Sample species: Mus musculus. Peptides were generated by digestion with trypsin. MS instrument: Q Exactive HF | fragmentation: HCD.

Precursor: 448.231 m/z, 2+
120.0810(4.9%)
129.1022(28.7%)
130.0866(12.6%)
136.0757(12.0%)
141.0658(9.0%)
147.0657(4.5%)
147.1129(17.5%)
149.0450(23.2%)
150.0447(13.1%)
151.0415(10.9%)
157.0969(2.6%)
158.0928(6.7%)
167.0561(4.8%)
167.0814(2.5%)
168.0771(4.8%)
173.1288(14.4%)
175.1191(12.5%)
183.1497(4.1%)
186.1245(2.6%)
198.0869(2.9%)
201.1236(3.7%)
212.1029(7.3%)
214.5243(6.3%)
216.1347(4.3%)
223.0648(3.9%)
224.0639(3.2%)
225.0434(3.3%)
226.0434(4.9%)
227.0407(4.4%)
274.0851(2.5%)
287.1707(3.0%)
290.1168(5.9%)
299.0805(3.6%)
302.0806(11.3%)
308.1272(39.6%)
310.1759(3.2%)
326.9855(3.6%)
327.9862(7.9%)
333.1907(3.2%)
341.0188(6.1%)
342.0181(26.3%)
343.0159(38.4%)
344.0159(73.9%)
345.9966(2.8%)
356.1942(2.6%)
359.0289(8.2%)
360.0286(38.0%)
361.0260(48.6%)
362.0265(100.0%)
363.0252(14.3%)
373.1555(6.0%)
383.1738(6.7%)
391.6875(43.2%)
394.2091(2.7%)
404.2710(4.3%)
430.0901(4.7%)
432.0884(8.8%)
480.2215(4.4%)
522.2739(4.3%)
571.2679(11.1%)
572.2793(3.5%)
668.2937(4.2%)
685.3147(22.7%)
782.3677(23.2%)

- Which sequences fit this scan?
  {"LPNSSSYK": 0.99}

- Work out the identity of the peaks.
  y1-H2O (129.1022), y1-NH3 (130.0866), Y immonium (136.0757), y1 (147.1129), a2 (183.1497), y2 (310.1759), y7-NH3²⁺ (383.1738), y7²⁺ (391.6875), b4-H2O (394.2091), y5 (571.2679), y6-NH3 (668.2937), y6 (685.3147), y7 (782.3677)

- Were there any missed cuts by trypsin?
  No, none.

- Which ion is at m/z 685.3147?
  m/z 685.3147 is assigned as y6, that is, the last 6 residues (NSSSYK), charge 1+.

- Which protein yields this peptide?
  E3 ubiquitin-protein ligase RNF213 (Rnf213, E9Q555), residues 1175 to 1182.

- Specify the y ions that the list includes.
  y1, y2, y5, y6 and y7.